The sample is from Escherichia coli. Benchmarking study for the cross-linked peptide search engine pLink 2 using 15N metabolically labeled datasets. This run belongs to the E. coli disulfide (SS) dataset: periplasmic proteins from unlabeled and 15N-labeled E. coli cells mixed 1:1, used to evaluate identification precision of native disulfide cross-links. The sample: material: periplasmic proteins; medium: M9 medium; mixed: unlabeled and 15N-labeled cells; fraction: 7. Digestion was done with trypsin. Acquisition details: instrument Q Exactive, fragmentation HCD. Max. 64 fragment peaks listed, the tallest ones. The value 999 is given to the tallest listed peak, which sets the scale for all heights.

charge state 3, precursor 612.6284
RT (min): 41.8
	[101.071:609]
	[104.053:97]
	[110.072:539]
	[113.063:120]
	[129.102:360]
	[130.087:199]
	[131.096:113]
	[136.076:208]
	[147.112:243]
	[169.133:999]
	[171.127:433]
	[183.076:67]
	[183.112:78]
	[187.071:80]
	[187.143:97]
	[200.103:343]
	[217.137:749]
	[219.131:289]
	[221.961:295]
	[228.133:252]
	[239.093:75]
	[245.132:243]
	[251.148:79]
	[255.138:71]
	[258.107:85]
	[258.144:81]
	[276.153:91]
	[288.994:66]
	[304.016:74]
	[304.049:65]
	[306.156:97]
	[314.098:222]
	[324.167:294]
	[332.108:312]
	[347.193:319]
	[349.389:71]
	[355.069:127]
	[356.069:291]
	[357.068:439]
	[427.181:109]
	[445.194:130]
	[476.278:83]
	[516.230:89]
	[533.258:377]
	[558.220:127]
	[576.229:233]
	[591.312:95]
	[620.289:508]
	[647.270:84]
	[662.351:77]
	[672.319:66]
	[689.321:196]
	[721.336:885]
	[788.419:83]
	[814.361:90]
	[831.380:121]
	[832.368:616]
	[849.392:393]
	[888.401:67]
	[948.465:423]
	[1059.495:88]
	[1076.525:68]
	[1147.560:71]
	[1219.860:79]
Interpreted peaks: 147.11: y1 +K, 276.15: y2 +E, 347.19: y3 +A, 533.26: y5 +GE, 620.29: y6 +S, 721.34: y7 +T, 849.39: y8 +Q, 948.47: y9 +V, 1076.53: y10 +Q, 1147.56: y11 +A, 245.13: b2 +LM, 576.23: b5 +DDT, 689.32: b6 +I, 888.40: b8 +AQ, 129.10: y1-H2O, 130.09: y1-NH3, 258.14: y2-H2O, 516.23: y5-NH3, 831.38: y8-H2O, 832.37: y8-NH3, 1059.50: y10-NH3, 558.22: b5-H2O, 217.14: a2, 187.07: int GE, 200.10: int AQ, 228.13: int QV, 258.11: int GEA, 314.10: int DDT-H2O, 332.11: int DDT, 445.19: int DDTI, 101.07: immonium Q, 104.05: immonium M
Likeliest peptide: LMDDTIAQVQTSGEAEK, high, 99%
Monoisotopic mass: 1834.8619 Da
Precursor mass error: +0.8 ppm
Matched intensity: 60%
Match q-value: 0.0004
Source protein: Glutamate/aspartate import solute-binding protein (gltI, P37902)
Protein's organism: Escherichia coli
Precursor neutral mass: 1834.863 Da
Residues the ladder does not order: L1-M2, D3-T5, G13-E14